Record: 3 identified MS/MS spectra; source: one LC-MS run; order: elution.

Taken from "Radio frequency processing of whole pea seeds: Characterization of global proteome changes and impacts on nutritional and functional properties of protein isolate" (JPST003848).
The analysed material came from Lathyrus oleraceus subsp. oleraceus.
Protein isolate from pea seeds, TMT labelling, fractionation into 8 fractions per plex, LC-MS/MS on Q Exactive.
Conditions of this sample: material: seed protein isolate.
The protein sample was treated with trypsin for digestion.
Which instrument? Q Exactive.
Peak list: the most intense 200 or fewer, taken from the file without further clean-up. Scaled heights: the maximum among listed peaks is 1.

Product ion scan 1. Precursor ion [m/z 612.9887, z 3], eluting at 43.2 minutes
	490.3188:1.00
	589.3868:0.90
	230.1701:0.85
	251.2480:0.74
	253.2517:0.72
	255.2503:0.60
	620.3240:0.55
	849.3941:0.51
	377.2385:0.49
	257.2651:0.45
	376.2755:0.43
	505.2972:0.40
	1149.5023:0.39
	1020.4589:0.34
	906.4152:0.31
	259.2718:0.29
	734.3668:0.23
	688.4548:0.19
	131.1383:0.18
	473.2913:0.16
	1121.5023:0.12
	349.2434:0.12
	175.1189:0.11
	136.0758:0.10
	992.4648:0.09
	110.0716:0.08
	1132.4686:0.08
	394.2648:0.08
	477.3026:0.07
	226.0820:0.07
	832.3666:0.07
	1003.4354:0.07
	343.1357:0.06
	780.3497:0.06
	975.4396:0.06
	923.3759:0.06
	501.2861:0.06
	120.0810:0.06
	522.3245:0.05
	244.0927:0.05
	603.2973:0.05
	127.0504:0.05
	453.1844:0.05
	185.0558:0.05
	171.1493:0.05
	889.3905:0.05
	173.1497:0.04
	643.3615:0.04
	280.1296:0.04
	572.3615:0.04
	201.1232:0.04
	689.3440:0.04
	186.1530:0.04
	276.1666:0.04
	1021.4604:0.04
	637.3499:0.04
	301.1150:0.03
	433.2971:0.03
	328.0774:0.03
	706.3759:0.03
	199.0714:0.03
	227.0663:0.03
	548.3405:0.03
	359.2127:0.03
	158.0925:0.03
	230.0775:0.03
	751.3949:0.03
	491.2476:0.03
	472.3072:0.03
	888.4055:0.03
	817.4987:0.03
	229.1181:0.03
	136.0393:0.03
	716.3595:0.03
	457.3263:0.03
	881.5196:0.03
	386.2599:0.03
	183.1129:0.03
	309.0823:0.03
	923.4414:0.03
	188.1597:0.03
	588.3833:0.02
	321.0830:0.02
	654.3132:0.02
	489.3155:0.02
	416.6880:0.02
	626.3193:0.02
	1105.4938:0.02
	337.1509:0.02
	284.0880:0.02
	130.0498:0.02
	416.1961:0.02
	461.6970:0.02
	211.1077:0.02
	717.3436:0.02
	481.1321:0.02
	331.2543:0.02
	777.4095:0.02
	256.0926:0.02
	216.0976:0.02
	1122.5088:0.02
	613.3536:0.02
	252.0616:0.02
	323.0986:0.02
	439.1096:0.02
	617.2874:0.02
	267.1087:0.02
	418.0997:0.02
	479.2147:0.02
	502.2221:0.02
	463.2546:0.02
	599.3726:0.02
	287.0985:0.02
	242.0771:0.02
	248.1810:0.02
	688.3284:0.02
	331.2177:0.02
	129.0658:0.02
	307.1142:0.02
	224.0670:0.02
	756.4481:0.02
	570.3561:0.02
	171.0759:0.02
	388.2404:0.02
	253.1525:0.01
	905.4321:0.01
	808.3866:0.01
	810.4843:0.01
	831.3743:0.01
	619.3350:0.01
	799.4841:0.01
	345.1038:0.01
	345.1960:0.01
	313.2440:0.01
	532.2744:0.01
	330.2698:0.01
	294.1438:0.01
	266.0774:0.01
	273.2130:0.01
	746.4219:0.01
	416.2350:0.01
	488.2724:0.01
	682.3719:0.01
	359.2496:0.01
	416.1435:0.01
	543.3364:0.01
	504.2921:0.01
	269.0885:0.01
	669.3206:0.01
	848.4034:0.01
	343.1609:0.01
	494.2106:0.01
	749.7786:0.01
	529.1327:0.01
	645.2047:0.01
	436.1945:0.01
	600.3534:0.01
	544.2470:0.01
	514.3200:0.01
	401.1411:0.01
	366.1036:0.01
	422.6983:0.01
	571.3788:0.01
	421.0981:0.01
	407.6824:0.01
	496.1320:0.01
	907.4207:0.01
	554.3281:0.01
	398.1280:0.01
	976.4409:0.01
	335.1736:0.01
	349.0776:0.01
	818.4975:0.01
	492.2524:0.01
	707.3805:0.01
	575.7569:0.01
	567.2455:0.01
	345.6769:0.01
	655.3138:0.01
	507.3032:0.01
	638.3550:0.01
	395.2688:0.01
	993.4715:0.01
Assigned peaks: imm. F = 120.0810, reporter = 131.1383, internal EV-CO = 201.1232, internal EV-H2O = 211.1077, internal QD-CO = 216.0976, internal EV = 229.1181, internal DN = 230.0775, cleaved tag = 230.1701, internal QD = 244.0927, internal NDG = 287.0985, internal GNE = 301.1150, internal NEV = 343.1609, internal DND = 345.1038, a1 = 349.2434, y1-NH3 = 359.2496, y1 = 376.2755, b1 = 377.2385, internal NDGN = 401.1411, internal DGNE = 416.1435, y2-H2O = 472.3072, y2-NH3 = 473.2913, a2 = 477.3026, b2-NH3 = 488.2724, y2 = 490.3188, b2 = 505.2972, y3-H2O = 571.3788, y3-NH3 = 572.3615, y3 = 589.3868, b3-NH3 = 603.2973, b3 = 620.3240, y4 = 688.4548, a4 = 706.3759, a4 M+1 = 707.3805, b4-H2O = 716.3595, b4-NH3 = 717.3436, b4 = 734.3668, y5-H2O = 799.4841, y5 = 817.4987, y5 M+1 = 818.4975, b5-NH3 = 832.3666, b5 = 849.3941, b6-H2O = 888.4055, b6-NH3 = 889.3905, b6 = 906.4152, b6 M+1 = 907.4207, a7 = 992.4648, a7 M+1 = 993.4715, b7-NH3 = 1003.4354, b7 = 1020.4589, b7 M+1 = 1021.4604, a8 = 1121.5023, a8 M+1 = 1122.5088, b8-NH3 = 1132.4686, b8 = 1149.5023
Candidates, best first:
#1 [+229.1629]-FQDNDGNEVVNK[+229.1629] (confidence 99%)

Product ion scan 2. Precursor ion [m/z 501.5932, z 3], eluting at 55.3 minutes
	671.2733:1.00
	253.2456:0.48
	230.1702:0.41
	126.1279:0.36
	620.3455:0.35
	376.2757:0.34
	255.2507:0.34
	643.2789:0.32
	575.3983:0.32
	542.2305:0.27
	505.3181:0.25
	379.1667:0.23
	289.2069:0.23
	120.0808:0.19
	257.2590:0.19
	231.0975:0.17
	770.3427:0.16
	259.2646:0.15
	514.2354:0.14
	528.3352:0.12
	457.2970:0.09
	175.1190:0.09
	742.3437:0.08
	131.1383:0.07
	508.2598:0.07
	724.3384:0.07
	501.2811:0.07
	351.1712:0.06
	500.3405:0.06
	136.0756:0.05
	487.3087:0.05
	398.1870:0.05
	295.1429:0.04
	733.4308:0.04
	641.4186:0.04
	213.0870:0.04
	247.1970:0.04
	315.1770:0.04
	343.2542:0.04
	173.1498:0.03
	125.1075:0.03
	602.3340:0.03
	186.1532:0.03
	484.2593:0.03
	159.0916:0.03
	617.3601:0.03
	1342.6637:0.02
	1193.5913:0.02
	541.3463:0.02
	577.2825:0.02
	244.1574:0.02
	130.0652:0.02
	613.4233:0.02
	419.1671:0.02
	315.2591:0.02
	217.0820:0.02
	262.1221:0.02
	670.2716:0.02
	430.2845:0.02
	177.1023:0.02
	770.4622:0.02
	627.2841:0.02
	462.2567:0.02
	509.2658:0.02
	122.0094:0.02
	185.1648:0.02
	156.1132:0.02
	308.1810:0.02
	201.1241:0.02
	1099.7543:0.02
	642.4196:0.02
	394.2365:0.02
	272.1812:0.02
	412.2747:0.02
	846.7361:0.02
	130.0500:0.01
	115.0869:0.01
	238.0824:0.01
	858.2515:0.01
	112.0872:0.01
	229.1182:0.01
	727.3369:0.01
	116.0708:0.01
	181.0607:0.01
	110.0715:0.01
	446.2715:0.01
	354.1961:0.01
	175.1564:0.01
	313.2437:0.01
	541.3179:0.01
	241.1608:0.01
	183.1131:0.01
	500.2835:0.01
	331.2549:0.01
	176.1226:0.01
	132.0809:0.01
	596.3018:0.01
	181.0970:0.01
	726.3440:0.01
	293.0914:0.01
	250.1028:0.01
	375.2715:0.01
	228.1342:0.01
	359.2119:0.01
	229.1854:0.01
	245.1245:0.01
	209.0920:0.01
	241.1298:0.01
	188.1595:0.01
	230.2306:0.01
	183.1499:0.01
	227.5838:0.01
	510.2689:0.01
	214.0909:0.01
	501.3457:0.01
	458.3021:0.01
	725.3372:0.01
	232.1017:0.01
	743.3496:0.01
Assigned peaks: reporter = 126.1279, reporter = 131.1383, imm. Y = 136.0756, internal EV-CO = 201.1241, internal EV = 229.1182, cleaved tag = 230.1702, y2-H2O(2+) = 244.1574, a1 = 351.1712, y1 = 376.2757, b1 = 379.1667, y2-H2O = 487.3087, y2 = 505.3181, a2 = 514.2354, b2 = 542.2305, y3-H2O = 602.3340, y3 = 620.3455, a3 = 643.2789, b3 = 671.2733, y4 = 733.4308, a4 = 742.3437, a4 M+1 = 743.3496, b4 = 770.3427
Candidates, best first:
#1 [+229.1629]-C[+45.9877]YEVIDEK[+229.1629] (confidence 90%)

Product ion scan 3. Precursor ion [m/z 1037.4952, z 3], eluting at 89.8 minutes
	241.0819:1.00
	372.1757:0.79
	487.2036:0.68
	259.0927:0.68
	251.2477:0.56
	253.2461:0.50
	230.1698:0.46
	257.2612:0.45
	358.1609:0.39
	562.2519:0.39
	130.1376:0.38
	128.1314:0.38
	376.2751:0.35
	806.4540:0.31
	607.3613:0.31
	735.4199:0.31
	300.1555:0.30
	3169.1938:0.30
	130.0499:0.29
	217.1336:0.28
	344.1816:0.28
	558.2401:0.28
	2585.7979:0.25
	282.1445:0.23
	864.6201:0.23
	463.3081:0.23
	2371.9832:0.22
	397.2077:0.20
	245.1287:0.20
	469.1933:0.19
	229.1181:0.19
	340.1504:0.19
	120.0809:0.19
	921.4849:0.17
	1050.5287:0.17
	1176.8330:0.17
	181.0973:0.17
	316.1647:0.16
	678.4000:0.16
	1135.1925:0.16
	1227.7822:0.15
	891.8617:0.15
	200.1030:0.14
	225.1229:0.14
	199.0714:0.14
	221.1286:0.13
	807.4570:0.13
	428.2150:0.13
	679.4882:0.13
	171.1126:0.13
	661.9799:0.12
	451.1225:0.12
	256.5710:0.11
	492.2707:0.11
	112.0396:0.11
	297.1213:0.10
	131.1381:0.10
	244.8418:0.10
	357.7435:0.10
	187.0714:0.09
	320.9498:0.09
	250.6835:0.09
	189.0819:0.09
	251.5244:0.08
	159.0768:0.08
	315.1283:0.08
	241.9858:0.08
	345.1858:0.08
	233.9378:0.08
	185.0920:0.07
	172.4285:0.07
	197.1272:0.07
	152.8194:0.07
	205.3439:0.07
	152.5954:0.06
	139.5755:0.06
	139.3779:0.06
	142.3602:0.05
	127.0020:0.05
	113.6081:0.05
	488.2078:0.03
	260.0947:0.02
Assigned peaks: imm. F = 120.0809, reporter = 128.1314, reporter = 130.1376, reporter = 131.1381, internal AGA = 200.1030, cleaved tag = 230.1698, b2-H2O = 241.0819, b2 = 259.0927, b2 M+1 = 260.0947, internal LDA = 300.1555, internal DAQ = 315.1283, internal PFA = 316.1647, internal ELD-H2O = 340.1504, a3 = 344.1816, a3 M+1 = 345.1858, internal ELD = 358.1609, b3 = 372.1757, y1 = 376.2751, internal LDAQ = 428.2150, y2 = 463.3081, b4-H2O = 469.1933, b4 = 487.2036, b4 M+1 = 488.2078, b5 = 558.2401, internal PTTFD = 562.2519, y4 = 607.3613, y5 = 678.4000, y6 = 735.4199, y7 = 806.4540, y7 M+1 = 807.4570, y8 = 921.4849, y9 = 1050.5287
Candidates, best first:
#1 [+42.0106]-SELDAQIPTTFDPFAEANAEDAGAGSSK[+229.1629] (confidence 90%)